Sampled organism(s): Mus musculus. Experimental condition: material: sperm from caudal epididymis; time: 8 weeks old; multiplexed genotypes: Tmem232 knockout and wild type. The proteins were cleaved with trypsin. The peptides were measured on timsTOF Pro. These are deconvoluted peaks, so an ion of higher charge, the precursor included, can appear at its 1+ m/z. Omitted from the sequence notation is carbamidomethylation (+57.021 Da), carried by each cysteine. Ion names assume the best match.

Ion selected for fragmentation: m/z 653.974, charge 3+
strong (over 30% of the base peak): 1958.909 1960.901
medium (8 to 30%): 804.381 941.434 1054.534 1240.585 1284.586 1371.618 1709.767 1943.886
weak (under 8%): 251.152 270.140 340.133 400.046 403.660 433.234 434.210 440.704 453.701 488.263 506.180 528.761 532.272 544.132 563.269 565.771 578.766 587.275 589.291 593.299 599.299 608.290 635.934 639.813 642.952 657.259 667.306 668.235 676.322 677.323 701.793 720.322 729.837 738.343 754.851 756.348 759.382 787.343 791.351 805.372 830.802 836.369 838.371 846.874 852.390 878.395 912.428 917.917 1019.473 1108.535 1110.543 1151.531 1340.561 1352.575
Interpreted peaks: y4 488.263, y6 676.322, y7 804.381, y8 941.434, y9 1054.534, y11 1240.585, y12 1371.618, y13(2+) 754.851, y15 1709.767, y16(3+) 608.290, b2 251.152, b5 589.291, b6 720.322, b8(2+) 453.701, b9 1019.473, b10(2+) 578.766, b11 1284.586, b15(2+) 836.369, y7-NH3 787.343, y10-NH3 1108.535, y15-NH3(2+) 846.874, b4-H2O 434.210
Likeliest peptide: HLNSHMN(+0.98)ALHQGMQANR (prob. 0.98)
Modified residues: deamidation on N7 | Formula: C79H126N30O25S2 | Calculated monoisotopic mass: 1958.8952 Da | Bond coverage: 11 of 16 | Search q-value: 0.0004 | Protein match: Glucose-6-phosphate 1-dehydrogenase X (G6pdx, Q00612) | Residues: 120-136 | Measured neutral mass: 1958.900 Da | Order taken from the database: N3-S4, N7-A8, G12-M13, Q14-A15, N16-R17